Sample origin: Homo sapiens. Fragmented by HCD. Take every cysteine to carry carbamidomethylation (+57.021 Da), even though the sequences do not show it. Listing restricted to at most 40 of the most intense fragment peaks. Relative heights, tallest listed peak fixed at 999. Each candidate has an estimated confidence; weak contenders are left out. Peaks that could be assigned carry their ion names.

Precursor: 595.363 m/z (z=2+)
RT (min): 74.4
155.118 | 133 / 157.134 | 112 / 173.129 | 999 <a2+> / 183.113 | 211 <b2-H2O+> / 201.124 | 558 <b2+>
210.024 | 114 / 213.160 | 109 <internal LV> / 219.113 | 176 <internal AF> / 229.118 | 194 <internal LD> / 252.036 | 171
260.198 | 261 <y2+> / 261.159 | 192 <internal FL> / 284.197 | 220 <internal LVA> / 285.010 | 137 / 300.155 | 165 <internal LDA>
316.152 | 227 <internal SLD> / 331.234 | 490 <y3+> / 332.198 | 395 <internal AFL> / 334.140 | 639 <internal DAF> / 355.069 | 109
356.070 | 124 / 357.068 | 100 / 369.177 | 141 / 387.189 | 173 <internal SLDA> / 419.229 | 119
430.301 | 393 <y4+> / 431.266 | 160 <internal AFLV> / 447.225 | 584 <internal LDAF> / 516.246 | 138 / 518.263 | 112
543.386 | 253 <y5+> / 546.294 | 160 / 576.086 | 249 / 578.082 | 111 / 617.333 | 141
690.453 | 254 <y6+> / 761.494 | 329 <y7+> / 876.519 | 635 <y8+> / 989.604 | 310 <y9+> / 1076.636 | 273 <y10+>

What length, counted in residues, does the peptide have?
11 residues.

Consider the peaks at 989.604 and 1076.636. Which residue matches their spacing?
The difference is 87.032, which corresponds to serine (S), residue mass 87.032.

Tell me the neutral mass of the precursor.
Mass (neutral) 1188.711 Da, computed as (m/z − 1.00728) × 2.

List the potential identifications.
LSLDAFLVALK
Probability: 99%
Alternatives: nothing close

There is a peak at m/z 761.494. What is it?
m/z 761.494 is due to y7+, that is, the last 7 residues (AFLVALK), charge 1+.